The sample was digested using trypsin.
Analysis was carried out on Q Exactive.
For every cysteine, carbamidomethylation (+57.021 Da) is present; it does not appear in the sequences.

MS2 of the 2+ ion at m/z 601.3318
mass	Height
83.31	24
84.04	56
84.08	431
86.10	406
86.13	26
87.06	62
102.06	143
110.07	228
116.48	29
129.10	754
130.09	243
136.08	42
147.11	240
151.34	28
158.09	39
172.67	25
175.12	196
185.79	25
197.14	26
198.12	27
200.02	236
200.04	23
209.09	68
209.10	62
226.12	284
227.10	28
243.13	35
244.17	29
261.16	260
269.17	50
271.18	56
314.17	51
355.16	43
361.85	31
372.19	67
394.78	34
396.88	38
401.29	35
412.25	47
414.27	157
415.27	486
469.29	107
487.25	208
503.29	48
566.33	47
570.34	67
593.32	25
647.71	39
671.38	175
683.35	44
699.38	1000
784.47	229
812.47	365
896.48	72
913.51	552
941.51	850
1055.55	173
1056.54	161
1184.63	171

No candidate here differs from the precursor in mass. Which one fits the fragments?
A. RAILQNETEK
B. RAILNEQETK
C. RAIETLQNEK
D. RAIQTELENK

Choice D, RAIQTELENK. The counts of b and y ions that match are 2 for A, 2 for B, 3 for C and 9 for D.

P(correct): 99%
Interpreted peaks: 84.04 (immonium E-H2O) | 84.08 (immonium K-NH3) | 86.10 (immonium L/I) | 87.06 (immonium N) | 102.06 (immonium E) | 129.10 (y1-H2O) | 130.09 (y1-NH3) | 147.11 (y1) | 243.13 (internal EL) | 261.16 (y2) | 372.19 (y3-H2O) | 469.29 (b4) | 503.29 (y4) | 570.34 (b5) | 671.38 (a6) | 699.38 (b6) | 784.47 (a7) | 812.47 (b7) | 913.51 (a8) | 941.51 (b8) | 1055.55 (b9)